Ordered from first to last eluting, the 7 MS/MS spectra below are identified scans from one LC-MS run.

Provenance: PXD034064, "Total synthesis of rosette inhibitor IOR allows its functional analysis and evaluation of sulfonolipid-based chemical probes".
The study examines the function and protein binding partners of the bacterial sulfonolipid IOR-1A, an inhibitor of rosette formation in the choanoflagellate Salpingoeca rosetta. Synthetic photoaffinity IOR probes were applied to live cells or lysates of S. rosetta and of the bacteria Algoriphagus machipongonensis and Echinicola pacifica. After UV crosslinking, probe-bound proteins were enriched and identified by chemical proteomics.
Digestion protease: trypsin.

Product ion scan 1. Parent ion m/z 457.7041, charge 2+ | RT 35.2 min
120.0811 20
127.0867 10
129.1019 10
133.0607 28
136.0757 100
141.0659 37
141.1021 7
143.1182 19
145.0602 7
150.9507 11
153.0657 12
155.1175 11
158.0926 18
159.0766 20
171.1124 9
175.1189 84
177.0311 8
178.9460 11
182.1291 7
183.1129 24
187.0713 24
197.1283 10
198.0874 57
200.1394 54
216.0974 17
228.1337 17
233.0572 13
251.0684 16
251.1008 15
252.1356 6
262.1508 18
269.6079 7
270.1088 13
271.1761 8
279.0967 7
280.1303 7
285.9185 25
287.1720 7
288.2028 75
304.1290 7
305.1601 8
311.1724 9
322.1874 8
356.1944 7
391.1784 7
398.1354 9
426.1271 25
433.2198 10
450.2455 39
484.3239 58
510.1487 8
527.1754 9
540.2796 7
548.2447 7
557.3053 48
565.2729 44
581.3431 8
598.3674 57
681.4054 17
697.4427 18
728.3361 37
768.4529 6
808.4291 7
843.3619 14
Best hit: ADYDQFR
Estimated confidence: 99%
Alternatives: none
Modified residues: none
Calculated monoisotopic mass: 913.3930 Da
Matched intensity: 33%
Backbone bonds with an ion: 6 of 6
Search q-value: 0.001
Source protein: Superfamily I DNA and/or RNA helicase (GCM10007049_38230, A0A918QBT9)
Position in protein: 720-726
Measured neutral mass: 913.394 Da
Ion assignments:
120.0811 20 Imm-F
127.0867 10 unknown
129.1019 10 unknown
133.0607 28 unknown
136.0757 100 Imm-Y
141.0659 37 unknown
141.1021 7 unknown
143.1182 19 unknown
145.0602 7 unknown
150.9507 11 unknown
153.0657 12 unknown
155.1175 11 unknown
158.0926 18 y(1)-NH3+
159.0766 20 a(2)+
171.1124 9 unknown
175.1189 84 y(1)+
177.0311 8 unknown
178.9460 11 unknown
182.1291 7 unknown
183.1129 24 unknown
187.0713 24 b(2)+
197.1283 10 unknown
198.0874 57 unknown
200.1394 54 unknown
216.0974 17 unknown
228.1337 17 unknown
233.0572 13 unknown
251.0684 16 unknown
251.1008 15 unknown
252.1356 6 unknown
262.1508 18 unknown
269.6079 7 unknown
270.1088 13 unknown
271.1761 8 unknown
279.0967 7 unknown
280.1303 7 unknown
285.9185 25 unknown
287.1720 7 unknown
288.2028 75 unknown
304.1290 7 unknown
305.1601 8 y(2)-NH3+
311.1724 9 unknown
322.1874 8 y(2)+
356.1944 7 unknown
391.1784 7 unknown
398.1354 9 unknown
426.1271 25 unknown
433.2198 10 y(3)-NH3+
450.2455 39 y(3)+
484.3239 58 unknown
510.1487 8 unknown
527.1754 9 unknown
540.2796 7 unknown
548.2447 7 y(4)-NH3+
557.3053 48 unknown
565.2729 44 y(4)+
581.3431 8 unknown
598.3674 57 unknown
681.4054 17 unknown
697.4427 18 unknown
728.3361 37 y(5)+
768.4529 6 unknown
808.4291 7 unknown
843.3619 14 y(6)+

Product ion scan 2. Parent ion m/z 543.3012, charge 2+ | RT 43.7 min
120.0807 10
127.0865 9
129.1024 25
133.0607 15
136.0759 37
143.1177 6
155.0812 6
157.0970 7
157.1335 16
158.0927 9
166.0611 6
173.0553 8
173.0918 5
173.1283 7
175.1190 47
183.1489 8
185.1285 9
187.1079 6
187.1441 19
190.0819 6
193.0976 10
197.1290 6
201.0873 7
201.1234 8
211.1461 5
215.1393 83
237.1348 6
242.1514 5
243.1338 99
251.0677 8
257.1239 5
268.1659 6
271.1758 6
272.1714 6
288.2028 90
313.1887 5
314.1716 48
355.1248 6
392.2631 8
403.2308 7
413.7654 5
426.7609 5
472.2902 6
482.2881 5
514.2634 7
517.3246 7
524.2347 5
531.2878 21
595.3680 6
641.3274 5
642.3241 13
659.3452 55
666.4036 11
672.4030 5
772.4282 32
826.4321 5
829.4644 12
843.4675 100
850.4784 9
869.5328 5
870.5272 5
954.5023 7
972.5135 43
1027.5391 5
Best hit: IEAIQQDLR
Estimated confidence: 99%
Alternatives: none
Modified residues: none
Calculated monoisotopic mass: 1084.5877 Da
Matched intensity: 68%
Backbone bonds with an ion: 8 of 8
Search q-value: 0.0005
Source protein: GAF domain-containing protein (GCM10007049_28420, A0A918Q707)
Position in protein: 433-441
Measured neutral mass: 1084.588 Da
Ion assignments:
120.0807 10 unknown
127.0865 9 unknown
129.1024 25 unknown
133.0607 15 unknown
136.0759 37 unknown
143.1177 6 unknown
155.0812 6 unknown
157.0970 7 unknown
157.1335 16 internal AI-CO
158.0927 9 y(1)-NH3+
166.0611 6 unknown
173.0553 8 unknown
173.0918 5 internal EA-CO
173.1283 7 unknown
175.1190 47 y(1)+
183.1489 8 unknown
185.1285 9 internal AI
187.1079 6 unknown
187.1441 19 unknown
190.0819 6 unknown
193.0976 10 unknown
197.1290 6 unknown
201.0873 7 internal EA
201.1234 8 unknown
211.1461 5 unknown
215.1393 83 a(2)+
237.1348 6 unknown
242.1514 5 internal IQ
243.1338 99 b(2)+
251.0677 8 unknown
257.1239 5 internal QQ
268.1659 6 unknown
271.1758 6 y(2)-NH3+
272.1714 6 unknown
288.2028 90 y(2)+
313.1887 5 internal AIQ
314.1716 48 b(3)+
355.1248 6 unknown
392.2631 8 unknown
403.2308 7 y(3)+
413.7654 5 unknown
426.7609 5 unknown
472.2902 6 unknown
482.2881 5 unknown
514.2634 7 y(4)-NH3+
517.3246 7 unknown
524.2347 5 unknown
531.2878 21 y(4)+
595.3680 6 unknown
641.3274 5 unknown
642.3241 13 y(5)-NH3+
659.3452 55 y(5)+
666.4036 11 unknown
672.4030 5 unknown
772.4282 32 y(6)+
826.4321 5 y(7)-NH3+
829.4644 12 unknown
843.4675 100 y(7)+
850.4784 9 unknown
869.5328 5 unknown
870.5272 5 unknown
954.5023 7 y(8)-H2O+
972.5135 43 y(8)+
1027.5391 5 unknown

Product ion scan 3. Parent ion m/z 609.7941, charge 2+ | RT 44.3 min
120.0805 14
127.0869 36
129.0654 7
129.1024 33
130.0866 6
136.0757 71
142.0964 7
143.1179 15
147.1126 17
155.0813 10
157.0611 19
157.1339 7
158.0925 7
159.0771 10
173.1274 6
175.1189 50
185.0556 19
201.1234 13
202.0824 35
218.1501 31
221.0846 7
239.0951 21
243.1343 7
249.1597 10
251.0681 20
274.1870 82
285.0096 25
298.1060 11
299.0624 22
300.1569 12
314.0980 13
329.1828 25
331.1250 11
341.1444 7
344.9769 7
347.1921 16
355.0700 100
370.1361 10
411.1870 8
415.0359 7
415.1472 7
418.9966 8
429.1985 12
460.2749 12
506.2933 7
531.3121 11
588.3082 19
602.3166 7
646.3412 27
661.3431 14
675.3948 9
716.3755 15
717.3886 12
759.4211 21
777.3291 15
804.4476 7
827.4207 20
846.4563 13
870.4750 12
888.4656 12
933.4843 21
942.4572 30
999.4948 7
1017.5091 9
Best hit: SNEELDAIEAK
Estimated confidence: 99%
Alternatives: none
Modified residues: none
Calculated monoisotopic mass: 1217.5776 Da
Matched intensity: 30%
Backbone bonds with an ion: 9 of 10
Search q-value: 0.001
Source protein: Proline--tRNA ligase (proS, A0A918QBK1)
Position in protein: 310-320
Measured neutral mass: 1217.574 Da
Ion assignments:
120.0805 14 unknown
127.0869 36 unknown
129.0654 7 unknown
129.1024 33 y(1)-H2O+
130.0866 6 y(1)-NH3+
136.0757 71 unknown
142.0964 7 unknown
143.1179 15 unknown
147.1126 17 y(1)+
155.0813 10 unknown
157.0611 19 unknown
157.1339 7 unknown
158.0925 7 unknown
159.0771 10 unknown
173.1274 6 unknown
175.1189 50 unknown
185.0556 19 b(2)-NH3+
201.1234 13 y(2)-NH3+
202.0824 35 b(2)+
218.1501 31 y(2)+
221.0846 7 unknown
239.0951 21 unknown
243.1343 7 unknown
249.1597 10 unknown
251.0681 20 unknown
274.1870 82 unknown
285.0096 25 unknown
298.1060 11 unknown
299.0624 22 unknown
300.1569 12 internal LDA
314.0980 13 b(3)-NH3+
329.1828 25 y(3)-H2O+
331.1250 11 b(3)+
341.1444 7 unknown
344.9769 7 unknown
347.1921 16 y(3)+
355.0700 100 unknown
370.1361 10 unknown
411.1870 8 unknown
415.0359 7 unknown
415.1472 7 unknown
418.9966 8 unknown
429.1985 12 internal ELDA
460.2749 12 y(4)+
506.2933 7 unknown
531.3121 11 y(5)+
588.3082 19 unknown
602.3166 7 unknown
646.3412 27 y(6)+
661.3431 14 unknown
675.3948 9 unknown
716.3755 15 unknown
717.3886 12 unknown
759.4211 21 y(7)+
777.3291 15 unknown
804.4476 7 unknown
827.4207 20 unknown
846.4563 13 unknown
870.4750 12 unknown
888.4656 12 y(8)+
933.4843 21 unknown
942.4572 30 unknown
999.4948 7 y(9)-H2O+
1017.5091 9 y(9)+

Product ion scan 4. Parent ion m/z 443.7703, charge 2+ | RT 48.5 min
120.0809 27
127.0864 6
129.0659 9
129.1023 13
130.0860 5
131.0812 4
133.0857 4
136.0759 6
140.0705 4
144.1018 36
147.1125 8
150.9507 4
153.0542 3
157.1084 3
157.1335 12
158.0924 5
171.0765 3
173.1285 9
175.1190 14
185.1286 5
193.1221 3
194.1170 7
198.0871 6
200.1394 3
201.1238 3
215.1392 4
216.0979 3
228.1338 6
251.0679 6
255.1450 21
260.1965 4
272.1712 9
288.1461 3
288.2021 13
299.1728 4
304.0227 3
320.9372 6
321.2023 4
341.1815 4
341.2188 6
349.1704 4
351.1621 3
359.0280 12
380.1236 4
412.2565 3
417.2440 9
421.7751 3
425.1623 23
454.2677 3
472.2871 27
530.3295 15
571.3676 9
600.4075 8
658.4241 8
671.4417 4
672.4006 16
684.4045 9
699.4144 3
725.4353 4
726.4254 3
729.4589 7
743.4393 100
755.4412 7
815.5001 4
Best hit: AGSALNLIK
Estimated confidence: 90%
Alternatives: none
Modified residues: none
Calculated monoisotopic mass: 885.5284 Da
Matched intensity: 11%
Backbone bonds with an ion: 6 of 8
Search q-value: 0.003
Measured neutral mass: 885.526 Da
Ion assignments:
120.0809 27 unknown
127.0864 6 unknown
129.0659 9 b(2)+
129.1023 13 y(1)-H2O+
130.0860 5 y(1)-NH3+
131.0812 4 unknown
133.0857 4 unknown
136.0759 6 unknown
140.0705 4 unknown
144.1018 36 unknown
147.1125 8 y(1)+
150.9507 4 unknown
153.0542 3 unknown
157.1084 3 unknown
157.1335 12 unknown
158.0924 5 unknown
171.0765 3 unknown
173.1285 9 unknown
175.1190 14 unknown
185.1286 5 unknown
193.1221 3 unknown
194.1170 7 unknown
198.0871 6 b(3)-H2O+
200.1394 3 unknown
201.1238 3 unknown
215.1392 4 unknown
216.0979 3 b(3)+
228.1338 6 unknown
251.0679 6 unknown
255.1450 21 unknown
260.1965 4 y(2)+
272.1712 9 unknown
288.1461 3 unknown
288.2021 13 unknown
299.1728 4 unknown
304.0227 3 unknown
320.9372 6 unknown
321.2023 4 unknown
341.1815 4 unknown
341.2188 6 unknown
349.1704 4 unknown
351.1621 3 unknown
359.0280 12 unknown
380.1236 4 unknown
412.2565 3 unknown
417.2440 9 unknown
421.7751 3 unknown
425.1623 23 unknown
454.2677 3 unknown
472.2871 27 unknown
530.3295 15 unknown
571.3676 9 unknown
600.4075 8 y(5)+
658.4241 8 unknown
671.4417 4 y(6)+
672.4006 16 unknown
684.4045 9 unknown
699.4144 3 unknown
725.4353 4 unknown
726.4254 3 unknown
729.4589 7 unknown
743.4393 100 unknown
755.4412 7 unknown
815.5001 4 y(8)+

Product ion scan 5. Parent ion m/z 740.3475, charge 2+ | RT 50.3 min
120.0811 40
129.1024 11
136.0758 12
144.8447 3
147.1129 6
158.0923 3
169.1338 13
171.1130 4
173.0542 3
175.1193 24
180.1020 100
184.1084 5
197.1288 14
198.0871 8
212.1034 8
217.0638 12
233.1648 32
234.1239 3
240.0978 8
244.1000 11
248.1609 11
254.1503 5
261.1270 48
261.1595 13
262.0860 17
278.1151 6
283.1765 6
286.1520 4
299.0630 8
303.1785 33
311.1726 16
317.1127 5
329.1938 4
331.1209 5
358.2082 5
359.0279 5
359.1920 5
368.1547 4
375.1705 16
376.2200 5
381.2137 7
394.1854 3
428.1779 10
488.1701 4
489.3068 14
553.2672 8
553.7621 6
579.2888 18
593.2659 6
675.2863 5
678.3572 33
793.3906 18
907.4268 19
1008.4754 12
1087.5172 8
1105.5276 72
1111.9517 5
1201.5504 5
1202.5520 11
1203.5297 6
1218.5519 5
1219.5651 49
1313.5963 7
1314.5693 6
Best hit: IM(ox)NPTNDVFEQR
Estimated confidence: 99%
Alternatives: none
Modified residues: oxidation on M2
Calculated monoisotopic mass: 1478.6824 Da
Matched intensity: 56%
Backbone bonds with an ion: 9 of 11
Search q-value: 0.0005
Source protein: O-succinylhomoserine sulfhydrylase (cysD, A0A918Q587)
Position in protein: 60-71
Measured neutral mass: 1478.680 Da
Ion assignments:
120.0811 40 Imm-F
129.1024 11 unknown
136.0758 12 unknown
144.8447 3 unknown
147.1129 6 unknown
158.0923 3 y(1)-NH3+
169.1338 13 unknown
171.1130 4 unknown
173.0542 3 unknown
175.1193 24 y(1)+
180.1020 100 unknown
184.1084 5 internal NP-CO
197.1288 14 b(2)-CH4SO+
198.0871 8 unknown
212.1034 8 internal NP
217.0638 12 unknown
233.1648 32 unknown
234.1239 3 unknown
240.0978 8 unknown
244.1000 11 unknown
248.1609 11 unknown
254.1503 5 unknown
261.1270 48 b(2)+
261.1595 13 unknown
262.0860 17 internal M(ox)N
278.1151 6 unknown
283.1765 6 unknown
286.1520 4 y(2)-NH3+
299.0630 8 unknown
303.1785 33 y(2)+
311.1726 16 b(3)-CH4SO+
317.1127 5 unknown
329.1938 4 unknown
331.1209 5 unknown
358.2082 5 unknown
359.0279 5 unknown
359.1920 5 unknown
368.1547 4 unknown
375.1705 16 b(3)+
376.2200 5 unknown
381.2137 7 unknown
394.1854 3 unknown
428.1779 10 internal PTND
488.1701 4 unknown
489.3068 14 unknown
553.2672 8 y(9)++
553.7621 6 unknown
579.2888 18 y(4)+
593.2659 6 unknown
675.2863 5 unknown
678.3572 33 y(5)+
793.3906 18 y(6)+
907.4268 19 y(7)+
1008.4754 12 y(8)+
1087.5172 8 y(9)-H2O+
1105.5276 72 y(9)+
1111.9517 5 unknown
1201.5504 5 y(10)-H2O+
1202.5520 11 y(10)-NH3+
1203.5297 6 unknown
1218.5519 5 unknown
1219.5651 49 y(10)+
1313.5963 7 unknown
1314.5693 6 unknown

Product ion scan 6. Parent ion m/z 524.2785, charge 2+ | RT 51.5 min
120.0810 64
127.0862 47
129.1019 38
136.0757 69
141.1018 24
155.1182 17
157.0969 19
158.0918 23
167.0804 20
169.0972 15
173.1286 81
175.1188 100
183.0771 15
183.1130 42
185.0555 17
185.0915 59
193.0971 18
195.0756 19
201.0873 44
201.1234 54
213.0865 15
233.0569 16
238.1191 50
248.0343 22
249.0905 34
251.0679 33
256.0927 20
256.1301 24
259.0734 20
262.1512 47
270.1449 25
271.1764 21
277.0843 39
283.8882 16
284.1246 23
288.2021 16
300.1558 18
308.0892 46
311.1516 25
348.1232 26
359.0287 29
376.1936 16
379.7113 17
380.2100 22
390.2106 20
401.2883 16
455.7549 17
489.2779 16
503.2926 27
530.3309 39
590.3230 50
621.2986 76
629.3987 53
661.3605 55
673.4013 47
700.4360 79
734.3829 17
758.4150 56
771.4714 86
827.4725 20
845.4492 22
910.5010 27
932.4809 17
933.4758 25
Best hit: M(ox)EAAVELLR
Estimated confidence: 99%
Alternatives: none
Modified residues: oxidation on M1
Calculated monoisotopic mass: 1046.5430 Da
Matched intensity: 28%
Backbone bonds with an ion: 7 of 8
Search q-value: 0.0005
Measured neutral mass: 1046.542 Da
Ion assignments:
120.0810 64 unknown
127.0862 47 unknown
129.1019 38 unknown
136.0757 69 unknown
141.1018 24 unknown
155.1182 17 unknown
157.0969 19 unknown
158.0918 23 y(1)-NH3+
167.0804 20 unknown
169.0972 15 unknown
173.1286 81 unknown
175.1188 100 y(1)+
183.0771 15 unknown
183.1130 42 unknown
185.0555 17 unknown
185.0915 59 unknown
193.0971 18 unknown
195.0756 19 unknown
201.0873 44 unknown
201.1234 54 unknown
213.0865 15 b(2)-CH4SO+
233.0569 16 unknown
238.1191 50 unknown
248.0343 22 unknown
249.0905 34 a(2)+
251.0679 33 unknown
256.0927 20 unknown
256.1301 24 unknown
259.0734 20 b(2)-H2O+
262.1512 47 unknown
270.1449 25 unknown
271.1764 21 y(2)-NH3+
277.0843 39 b(2)+
283.8882 16 unknown
284.1246 23 b(3)-CH4SO+
288.2021 16 y(2)+
300.1558 18 internal AVE
308.0892 46 unknown
311.1516 25 unknown
348.1232 26 b(3)+
359.0287 29 unknown
376.1936 16 unknown
379.7113 17 unknown
380.2100 22 unknown
390.2106 20 unknown
401.2883 16 y(3)+
455.7549 17 unknown
489.2779 16 unknown
503.2926 27 unknown
530.3309 39 y(4)+
590.3230 50 unknown
621.2986 76 unknown
629.3987 53 y(5)+
661.3605 55 unknown
673.4013 47 unknown
700.4360 79 y(6)+
734.3829 17 unknown
758.4150 56 unknown
771.4714 86 y(7)+
827.4725 20 unknown
845.4492 22 unknown
910.5010 27 unknown
932.4809 17 unknown
933.4758 25 unknown
Likely also present: LSSPATLNSR [z=2] - b(2)+ 201.12, y(2)+ 262.15, y(3)+ 376.19, y(4)+ 489.28, y(5)+ 590.32, y(6)+ 661.36, y(7)+ 758.42, y(8)+ 845.45, y(9)+ 932.48

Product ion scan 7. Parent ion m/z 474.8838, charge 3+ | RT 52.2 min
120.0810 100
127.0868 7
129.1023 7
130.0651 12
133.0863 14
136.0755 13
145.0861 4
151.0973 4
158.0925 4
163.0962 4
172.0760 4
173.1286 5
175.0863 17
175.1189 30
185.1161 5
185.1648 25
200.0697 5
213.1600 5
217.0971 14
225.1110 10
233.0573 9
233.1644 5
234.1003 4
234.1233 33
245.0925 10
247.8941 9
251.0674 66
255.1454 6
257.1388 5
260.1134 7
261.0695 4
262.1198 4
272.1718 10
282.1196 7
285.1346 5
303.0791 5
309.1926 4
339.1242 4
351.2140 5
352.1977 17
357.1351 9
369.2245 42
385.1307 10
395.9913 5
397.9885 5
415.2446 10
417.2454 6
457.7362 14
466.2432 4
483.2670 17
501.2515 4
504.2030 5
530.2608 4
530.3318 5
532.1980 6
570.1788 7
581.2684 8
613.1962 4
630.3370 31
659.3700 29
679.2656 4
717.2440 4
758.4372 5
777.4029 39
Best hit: NFCGSHFFNPPR
Estimated confidence: 90%
Alternatives: none
Source protein: 3-hydroxyacyl-CoA dehydrogenase (GCM10007049_11080, A0A918PRJ7)
Position in protein: 155-166
Measured neutral mass: 1421.630 Da
Ion assignments:
120.0810 100 Imm-F
127.0868 7 unknown
129.1023 7 unknown
130.0651 12 unknown
133.0863 14 unknown
136.0755 13 unknown
145.0861 4 unknown
151.0973 4 unknown
158.0925 4 y(1)-NH3+
163.0962 4 unknown
172.0760 4 unknown
173.1286 5 unknown
175.0863 17 unknown
175.1189 30 y(1)+
185.1161 5 y(3)++
185.1648 25 unknown
200.0697 5 unknown
213.1600 5 unknown
217.0971 14 unknown
225.1110 10 unknown
233.0573 9 unknown
233.1644 5 unknown
234.1003 4 unknown
234.1233 33 a(2)+
245.0925 10 b(2)-NH3+
247.8941 9 unknown
251.0674 66 unknown
255.1454 6 y(2)-NH3+
257.1388 5 internal HF-CO
260.1134 7 unknown
261.0695 4 unknown
262.1198 4 b(2)+
272.1718 10 y(2)+
282.1196 7 internal GSH
285.1346 5 internal HF
303.0791 5 unknown
309.1926 4 unknown
339.1242 4 unknown
351.2140 5 y(3)-H2O+
352.1977 17 y(3)-NH3+
357.1351 9 unknown
369.2245 42 y(3)+
385.1307 10 internal CGSH
395.9913 5 unknown
397.9885 5 unknown
415.2446 10 unknown
417.2454 6 unknown
457.7362 14 y(7)++
466.2432 4 y(4)-NH3+
483.2670 17 y(4)+
501.2515 4 y(8)++
504.2030 5 unknown
530.2608 4 unknown
530.3318 5 unknown
532.1980 6 unknown
570.1788 7 unknown
581.2684 8 y(10)++
613.1962 4 unknown
630.3370 31 y(5)+
659.3700 29 unknown
679.2656 4 unknown
717.2440 4 unknown
758.4372 5 unknown
777.4029 39 y(6)+